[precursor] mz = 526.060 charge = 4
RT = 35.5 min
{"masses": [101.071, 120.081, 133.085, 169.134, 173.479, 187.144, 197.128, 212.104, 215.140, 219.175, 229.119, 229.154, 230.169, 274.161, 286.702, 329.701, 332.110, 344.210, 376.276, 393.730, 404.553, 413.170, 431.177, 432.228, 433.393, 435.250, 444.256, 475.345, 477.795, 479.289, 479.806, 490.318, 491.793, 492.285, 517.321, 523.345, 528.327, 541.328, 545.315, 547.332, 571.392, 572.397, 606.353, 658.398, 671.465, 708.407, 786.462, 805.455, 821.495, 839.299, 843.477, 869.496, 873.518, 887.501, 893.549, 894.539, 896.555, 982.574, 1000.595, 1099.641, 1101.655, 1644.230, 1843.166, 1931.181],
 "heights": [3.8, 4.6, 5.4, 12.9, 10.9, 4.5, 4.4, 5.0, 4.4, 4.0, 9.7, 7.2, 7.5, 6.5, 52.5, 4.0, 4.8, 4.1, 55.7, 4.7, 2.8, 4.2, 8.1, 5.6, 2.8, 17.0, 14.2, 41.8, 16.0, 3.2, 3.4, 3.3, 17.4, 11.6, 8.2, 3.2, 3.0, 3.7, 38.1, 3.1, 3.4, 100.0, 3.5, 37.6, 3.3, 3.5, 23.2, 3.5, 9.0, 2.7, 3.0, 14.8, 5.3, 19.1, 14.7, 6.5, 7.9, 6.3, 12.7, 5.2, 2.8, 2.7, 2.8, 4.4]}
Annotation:
| m/z | ion |
|---|---|
| 101.07 | Imm-Q |
| 169.13 | int(VP-CO) |
| 187.14 | int(TL-CO) |
| 197.13 | int(VP) |
| 215.14 | int(TL) |
| 229.12 | int(VE) |
| 230.17 | cleaved tag |
| 286.70 | y3++ |
| 332.11 | int(ESD) |
| 376.28 | y1 |
| 431.18 | int(VESD) |
| 432.23 | b2 |
| 475.35 | y2 |
| 517.32 | a3 |
| 545.32 | b3 |
| 572.40 | y3 |
| 658.40 | b4 |
| 671.47 | y4 |
| 786.46 | b5 |
| 869.50 | b6-H2O |
| 873.52 | y6 |
| 887.50 | b6 |
| 982.57 | b7-H2O |
| 1000.60 | b7 |
| 1099.64 | b8 |
| 1101.66 | y8 |
Plausible peptides:
1) (+229.16)-DSLLQTLVESDVPVK(+229.16) (0.99)
Modified residues: a TMT 6/10/11-plex tag on the N-terminus and a TMT 6/10/11-plex tag on K15
Molecular formula: C88[13C]8H163N19[15N]2O30
Bond coverage: 12 of 14
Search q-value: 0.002
Species: Chlamydomonas reinhardtii
Stretches of unproven order: D1-S2, S10-D11

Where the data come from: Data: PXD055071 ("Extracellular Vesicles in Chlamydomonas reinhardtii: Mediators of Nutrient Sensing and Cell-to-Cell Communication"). This sample is of Chlamydomonas reinhardtii origin. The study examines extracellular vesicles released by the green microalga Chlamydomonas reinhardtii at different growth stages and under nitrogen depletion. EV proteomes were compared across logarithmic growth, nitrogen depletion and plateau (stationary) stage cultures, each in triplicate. Proteins were proteolysed with trypsin. Spectra from Orbitrap Fusion, fragmentation method HCD.